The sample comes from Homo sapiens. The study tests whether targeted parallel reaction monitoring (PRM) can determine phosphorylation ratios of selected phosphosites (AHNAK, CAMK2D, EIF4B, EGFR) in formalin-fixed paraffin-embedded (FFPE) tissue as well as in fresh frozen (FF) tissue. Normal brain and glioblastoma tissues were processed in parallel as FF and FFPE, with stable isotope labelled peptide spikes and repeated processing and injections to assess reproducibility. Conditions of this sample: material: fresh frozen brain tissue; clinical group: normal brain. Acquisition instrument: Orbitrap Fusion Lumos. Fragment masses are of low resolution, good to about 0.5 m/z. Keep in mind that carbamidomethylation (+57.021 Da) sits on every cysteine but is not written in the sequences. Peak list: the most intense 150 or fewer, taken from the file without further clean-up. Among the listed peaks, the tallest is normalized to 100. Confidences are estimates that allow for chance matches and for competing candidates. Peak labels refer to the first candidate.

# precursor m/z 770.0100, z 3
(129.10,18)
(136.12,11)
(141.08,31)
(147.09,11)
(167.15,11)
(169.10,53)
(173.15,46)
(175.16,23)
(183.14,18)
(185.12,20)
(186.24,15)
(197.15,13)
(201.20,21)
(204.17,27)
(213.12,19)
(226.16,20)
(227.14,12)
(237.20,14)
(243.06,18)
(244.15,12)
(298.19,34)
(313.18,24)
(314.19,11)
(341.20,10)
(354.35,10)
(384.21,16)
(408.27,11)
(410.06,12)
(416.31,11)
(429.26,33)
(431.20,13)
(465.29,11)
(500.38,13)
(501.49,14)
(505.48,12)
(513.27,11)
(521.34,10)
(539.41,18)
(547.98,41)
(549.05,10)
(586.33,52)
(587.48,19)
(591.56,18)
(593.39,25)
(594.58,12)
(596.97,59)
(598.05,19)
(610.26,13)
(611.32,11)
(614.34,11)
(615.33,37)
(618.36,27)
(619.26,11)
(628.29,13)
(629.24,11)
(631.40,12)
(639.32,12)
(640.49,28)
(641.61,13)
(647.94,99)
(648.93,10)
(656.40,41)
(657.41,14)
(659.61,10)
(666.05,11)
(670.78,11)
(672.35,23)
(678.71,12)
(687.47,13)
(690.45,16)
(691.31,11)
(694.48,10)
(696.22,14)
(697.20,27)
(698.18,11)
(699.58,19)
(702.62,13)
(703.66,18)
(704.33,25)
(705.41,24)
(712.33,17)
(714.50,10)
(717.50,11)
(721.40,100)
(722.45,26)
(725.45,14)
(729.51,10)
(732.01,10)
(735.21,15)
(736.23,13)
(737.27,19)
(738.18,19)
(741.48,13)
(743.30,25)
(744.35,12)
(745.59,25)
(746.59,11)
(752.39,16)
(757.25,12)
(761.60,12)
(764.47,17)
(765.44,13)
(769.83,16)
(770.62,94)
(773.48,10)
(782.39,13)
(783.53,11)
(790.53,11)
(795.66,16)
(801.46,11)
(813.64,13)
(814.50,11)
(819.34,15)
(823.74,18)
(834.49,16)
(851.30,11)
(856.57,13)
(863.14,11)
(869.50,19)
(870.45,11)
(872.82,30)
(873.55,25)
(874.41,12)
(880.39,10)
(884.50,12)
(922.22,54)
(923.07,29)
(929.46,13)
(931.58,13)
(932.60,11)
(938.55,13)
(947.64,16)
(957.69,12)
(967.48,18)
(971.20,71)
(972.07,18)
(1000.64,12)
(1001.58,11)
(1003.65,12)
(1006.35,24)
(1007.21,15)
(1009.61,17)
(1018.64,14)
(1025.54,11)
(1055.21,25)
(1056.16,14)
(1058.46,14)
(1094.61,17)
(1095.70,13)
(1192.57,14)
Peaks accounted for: 175.16 = y1 | 431.20 = y3 | 656.40 = y5 | 880.39 = y7 | 967.48 = y8 | 1192.57 = y10 | 596.97 = y10^2 | 640.49 = y11^2 | 745.59 = y13^2 | 873.55 = y15^2 | 819.34 = b7 | 1003.65 = b18^2 | 725.45 = y6-98 | 782.39 = y7-98 | 869.50 = y8-98 | 647.94 = y12-98^2 | 183.14 = b2-98 | 408.27 = b4-98 | 465.29 = b5-98 | 721.40 = b7-98 | 666.05 = b13-98^2 | 657.41 = y5 iso1 | 722.45 = b7-98 iso1 | 870.45 = y8-98 iso1
Matches:
  LS[+79.9663]PQGQQPLSPQSGS[+79.9663]PQQQR 0.80
  LS[+79.9663]PQGQQPLSPQS[+79.9663]GSPQQQR 0.10
  LSPQGQQPLS[+79.9663]PQSGS[+79.9663]PQQQR 0.10
Positional isomers that this scan does not fully resolve.
Taxon: Homo sapiens